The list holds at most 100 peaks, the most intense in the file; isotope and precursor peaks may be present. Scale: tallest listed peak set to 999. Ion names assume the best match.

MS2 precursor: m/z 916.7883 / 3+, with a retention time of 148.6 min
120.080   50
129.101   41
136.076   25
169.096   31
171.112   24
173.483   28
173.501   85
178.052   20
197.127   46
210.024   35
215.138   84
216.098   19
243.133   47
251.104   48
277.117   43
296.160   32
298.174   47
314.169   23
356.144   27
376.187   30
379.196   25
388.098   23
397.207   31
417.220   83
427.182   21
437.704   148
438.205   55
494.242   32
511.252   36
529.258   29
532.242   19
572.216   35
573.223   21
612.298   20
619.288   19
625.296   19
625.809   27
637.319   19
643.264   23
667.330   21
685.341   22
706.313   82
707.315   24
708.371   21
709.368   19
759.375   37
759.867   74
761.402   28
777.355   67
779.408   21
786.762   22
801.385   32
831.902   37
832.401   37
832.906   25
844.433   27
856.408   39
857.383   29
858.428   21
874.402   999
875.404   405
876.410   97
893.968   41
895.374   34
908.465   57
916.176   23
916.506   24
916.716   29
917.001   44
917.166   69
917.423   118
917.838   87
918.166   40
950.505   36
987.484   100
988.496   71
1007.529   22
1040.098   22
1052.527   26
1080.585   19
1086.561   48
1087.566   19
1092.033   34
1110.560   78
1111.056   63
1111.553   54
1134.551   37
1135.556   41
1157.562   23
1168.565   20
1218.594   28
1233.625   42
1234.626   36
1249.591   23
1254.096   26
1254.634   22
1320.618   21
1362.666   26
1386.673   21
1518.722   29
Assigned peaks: 417.22 = y3; 532.24 = y4; 619.29 = y5; 706.31 = y6; 777.36 = y7; 874.40 = y8; 437.70 = y8 2+; 987.48 = y9; 494.24 = y9 2+; 1086.56 = y10; 1362.67 = y12; 1110.56 = y20 2+; 243.13 = b2; 314.17 = b3; 529.26 = b5; 1386.67 = b13; 831.90 = b15 2+; 857.38 = y8-NH3; 296.16 = b3-H2O; 397.21 = b4-H2O; 511.25 = b5-H2O; 685.34 = b13-NH3 2+; 1157.56 = b22-H2O 2+; 215.14 = a2; 169.10 = PA internal; 216.10 = TN internal; 277.12 = FE internal; 356.14 = PEE internal; 376.19 = VFE internal; 427.18 = PEEA internal; 612.30 = PEEAGK internal; 120.08 = imm F; 438.21 = y8 2+ isotope; 707.32 = y6 isotope; 832.40 = b15 2+ isotope; 832.91 = b15 2+ 2nd isotope; 875.40 = y8 isotope; 876.41 = y8 2nd isotope; 988.50 = y9 isotope; 1087.57 = y10 isotope; 1111.06 = y20 2+ isotope; 1111.55 = y20 2+ 2nd isotope
ID: EIATNPEEAGKFVFEVIPASSDQNR
Chance of being right: 98%
Also possible: none found
PTMs: none | Formula: C120H186N32O42 | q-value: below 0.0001

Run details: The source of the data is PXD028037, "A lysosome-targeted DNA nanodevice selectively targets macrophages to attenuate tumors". Material from Mus musculus was analysed. enzyme=trypsin. Which instrument and fragmentation? Orbitrap Fusion Lumos and HCD.